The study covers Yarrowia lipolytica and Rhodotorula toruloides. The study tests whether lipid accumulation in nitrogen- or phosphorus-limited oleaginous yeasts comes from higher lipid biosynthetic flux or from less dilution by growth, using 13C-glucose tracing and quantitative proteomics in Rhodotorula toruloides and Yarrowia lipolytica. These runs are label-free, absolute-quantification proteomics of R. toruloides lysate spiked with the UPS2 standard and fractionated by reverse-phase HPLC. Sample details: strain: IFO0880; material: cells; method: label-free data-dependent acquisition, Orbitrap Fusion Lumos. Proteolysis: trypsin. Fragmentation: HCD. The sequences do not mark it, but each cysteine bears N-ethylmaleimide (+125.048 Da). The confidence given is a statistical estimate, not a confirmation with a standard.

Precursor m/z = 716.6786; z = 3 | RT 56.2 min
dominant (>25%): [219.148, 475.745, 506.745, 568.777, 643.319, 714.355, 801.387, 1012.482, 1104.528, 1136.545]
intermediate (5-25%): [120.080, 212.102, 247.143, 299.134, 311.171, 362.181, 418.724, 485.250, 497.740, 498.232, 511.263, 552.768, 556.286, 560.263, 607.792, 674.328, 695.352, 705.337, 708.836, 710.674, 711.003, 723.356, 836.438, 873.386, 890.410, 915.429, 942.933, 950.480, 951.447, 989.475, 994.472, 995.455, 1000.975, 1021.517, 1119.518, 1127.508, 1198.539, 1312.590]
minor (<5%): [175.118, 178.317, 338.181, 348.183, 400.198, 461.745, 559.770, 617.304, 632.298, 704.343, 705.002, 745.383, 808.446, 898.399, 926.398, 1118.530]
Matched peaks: 175.118 y1 +R, 338.181 y2 +Y, 485.250 y3 +F, 556.286 y4 +A, 643.319 y5 +S, 714.355 y6 +A, 801.387 y7 +S, 915.429 y8 +N, 1012.482 y9 +P, 506.745 y9++, 1127.508 y10 +D, 1198.539 y11 +A, 1312.590 y12 +N, 951.447 y17++, 1000.975 y18++ +V, 247.143 b2 +FV, 400.198 b3 +H(+15.99), 723.356 b6 +VSH, 362.181 b6++, 836.438 b7 +L, 418.724 b7++, 950.480 b8 +N, 475.745 b8++, 1021.517 b9 +A, 511.263 b9++, 1136.545 b10 +D, 568.777 b10++, 617.304 b11++ +P, 674.328 b12++ +N, 898.399 y8-NH3, 994.472 y9-H2O, 995.455 y9-NH3, 497.740 y9-H2O++, 498.232 y9-NH3++, 942.933 y17-NH3++, 1118.530 b10-H2O, 1119.518 b10-NH3, 559.770 b10-H2O++, 560.263 b10-NH3++, 708.836 b13-H2O++, 219.148 a2, 808.446 a7, 710.674 p-H2O+++, 711.003 p-NH3+++, 212.102 int. PN, 299.134 int. PNS, 120.080 immonium F
Possible identities:
1) FVH(+15.99)VSHLNADPNSASAFYR (very likely, 85%)
Bonds covered: 16 of 18 | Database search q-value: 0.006 | Observed mass: 2147.014 Da | Order not shown by the fragments: V4-H6